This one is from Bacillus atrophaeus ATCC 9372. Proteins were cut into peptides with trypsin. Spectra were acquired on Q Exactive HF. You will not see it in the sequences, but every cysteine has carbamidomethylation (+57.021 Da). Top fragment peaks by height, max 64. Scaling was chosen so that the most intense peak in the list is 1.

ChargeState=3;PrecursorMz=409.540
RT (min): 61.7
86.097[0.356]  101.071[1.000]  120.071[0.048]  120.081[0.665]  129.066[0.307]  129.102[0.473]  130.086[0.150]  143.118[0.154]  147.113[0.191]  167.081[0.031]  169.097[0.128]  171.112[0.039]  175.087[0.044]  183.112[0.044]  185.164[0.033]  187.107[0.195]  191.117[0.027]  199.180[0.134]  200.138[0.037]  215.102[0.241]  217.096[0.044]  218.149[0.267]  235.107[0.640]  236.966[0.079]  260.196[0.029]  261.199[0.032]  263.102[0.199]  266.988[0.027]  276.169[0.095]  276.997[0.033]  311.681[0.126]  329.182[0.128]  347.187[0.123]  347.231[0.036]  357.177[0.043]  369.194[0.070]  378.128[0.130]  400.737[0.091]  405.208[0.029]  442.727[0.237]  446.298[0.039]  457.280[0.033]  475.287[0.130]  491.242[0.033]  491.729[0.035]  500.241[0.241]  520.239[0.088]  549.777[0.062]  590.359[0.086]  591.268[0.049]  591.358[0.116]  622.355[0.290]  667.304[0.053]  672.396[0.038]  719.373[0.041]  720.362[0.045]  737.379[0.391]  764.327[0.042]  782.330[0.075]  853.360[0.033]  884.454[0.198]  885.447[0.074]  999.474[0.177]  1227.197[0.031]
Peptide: GAVDFDFKEAK - 99%
Formula: C56H83N13O18
Theoretical neutral mass: 1225.5979 Da
Cleavages seen: 9 of 10
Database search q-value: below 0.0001
Source protein: Ribonuclease R (rnr, A0ABM5M0Y5)
Location: 414-424
Taxon: Bacillus atrophaeus
Observed mass: 1225.598 Da
Order taken from the database: G1-A2
Interpreted peaks: a2 at 101.071, Imm-F at 120.081, b2 at 129.066, y1-H2O at 129.102, y1-NH3 at 130.086, internal AV-CO at 143.118, y1 at 147.113, internal AV at 171.112, internal VD-CO at 187.107, a3 at 200.138, internal VD at 215.102, y2 at 218.149, internal DF-CO at 235.107, internal DF at 263.102, internal FK at 276.169, y5(2+) at 311.681, y3-H2O at 329.182, y3 at 347.187, y6(2+) at 369.194, internal DFD at 378.128, y7(2+) at 442.727, y4-H2O at 457.280, y4 at 475.287, y8-H2O(2+) at 491.242, y8-NH3(2+) at 491.729, y8(2+) at 500.241, internal DFKE at 520.239, y9(2+) at 549.777, y5 at 622.355, y6-H2O at 719.373, y6-NH3 at 720.362, y6 at 737.379, y7 at 884.454, y8 at 999.474